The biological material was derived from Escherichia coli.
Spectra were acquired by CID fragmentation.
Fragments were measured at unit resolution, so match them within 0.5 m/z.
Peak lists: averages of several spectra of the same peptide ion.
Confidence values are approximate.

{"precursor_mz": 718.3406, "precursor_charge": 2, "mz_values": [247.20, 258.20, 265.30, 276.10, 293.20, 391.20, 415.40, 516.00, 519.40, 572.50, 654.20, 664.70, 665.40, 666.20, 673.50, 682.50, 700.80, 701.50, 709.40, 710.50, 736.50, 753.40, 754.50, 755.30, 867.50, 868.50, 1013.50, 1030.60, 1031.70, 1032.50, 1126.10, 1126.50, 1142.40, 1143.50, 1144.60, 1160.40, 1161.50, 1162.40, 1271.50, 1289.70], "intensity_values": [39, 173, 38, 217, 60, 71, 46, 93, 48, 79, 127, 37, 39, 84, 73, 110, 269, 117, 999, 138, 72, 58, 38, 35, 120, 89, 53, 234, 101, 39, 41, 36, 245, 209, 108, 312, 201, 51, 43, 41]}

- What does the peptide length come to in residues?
  Length: 11 residues.

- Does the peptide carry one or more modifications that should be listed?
  Modifications to report: none.

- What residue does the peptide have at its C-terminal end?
  Lysine [K].

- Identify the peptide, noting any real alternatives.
  EYIYNAYKDEK
Assignment confidence: confident

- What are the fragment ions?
  y2-H2O 258.20; a2 265.30; y2 276.10; b2 293.20; y3 391.20; y8^2+ 516.00; y4 519.40; y9^2+ 572.50; y10^2+ 654.20; b5-NH3 666.20; y5 682.50; precursor-H2O^2+ 709.40; y6 753.40; y7 867.50; y8-NH3 1013.50; y8 1030.60; y8 isotope 1031.70; y9-NH3 1126.50; b9-H2O 1142.40; b9 1160.40; b9 isotope 1161.50; b10-H2O 1271.50

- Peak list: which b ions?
  b2 and b9.

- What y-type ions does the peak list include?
  y2, y3, y4, y5, y6, y7, y8, y9 and y10.

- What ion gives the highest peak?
  Identity of m/z 709.40: precursor-H2O^2+ - the whole peptide after loss of water.

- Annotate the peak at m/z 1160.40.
  The ion b9 gives the peak at m/z 1160.40; it corresponds to the first 9 residues (EYIYNAYKD), charge 1+.